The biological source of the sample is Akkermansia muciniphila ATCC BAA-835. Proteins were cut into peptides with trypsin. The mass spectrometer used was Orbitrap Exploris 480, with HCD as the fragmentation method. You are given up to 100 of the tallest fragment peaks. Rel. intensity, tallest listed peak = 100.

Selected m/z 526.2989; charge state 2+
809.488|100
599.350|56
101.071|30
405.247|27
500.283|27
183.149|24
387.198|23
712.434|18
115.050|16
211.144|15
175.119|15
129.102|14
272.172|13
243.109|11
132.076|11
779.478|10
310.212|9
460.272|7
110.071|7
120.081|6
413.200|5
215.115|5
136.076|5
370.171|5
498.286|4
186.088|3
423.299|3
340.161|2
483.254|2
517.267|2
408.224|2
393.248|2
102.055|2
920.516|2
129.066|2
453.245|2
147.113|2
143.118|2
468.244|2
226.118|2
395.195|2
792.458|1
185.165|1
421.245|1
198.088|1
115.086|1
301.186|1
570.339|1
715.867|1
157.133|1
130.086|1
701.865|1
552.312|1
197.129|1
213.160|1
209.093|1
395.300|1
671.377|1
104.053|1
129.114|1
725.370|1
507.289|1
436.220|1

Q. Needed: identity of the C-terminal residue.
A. Arginine, i.e. R.

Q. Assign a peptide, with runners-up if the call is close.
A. GGQPIVLPDR
Conf.: firm

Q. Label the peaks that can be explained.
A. Imm-Q 101.071 | b2 115.050 | Imm-R 129.114 | y1 175.119 | PI-CO internal 183.149 | IV-CO internal 185.165 | GQ internal 186.088 | PI internal 211.144 | IV internal 213.160 | a3 215.115 | QP internal 226.118 | b3 243.109 | PIV internal 310.212 | b4 340.161 | y3-NH3 370.171 | y3 387.198 | y7^2 405.247 | PIVL internal 423.299 | b5-NH3 436.220 | b5 453.245 | y8-H2O^2 460.272 | y4-NH3 483.254 | y4 500.283 | b6 552.312 | y5 599.350 | y6 712.434 | y7-NH3 792.458 | y7 809.488 | y8-NH3 920.516

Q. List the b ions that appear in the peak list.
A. b2, b3, b4, b5 and b6.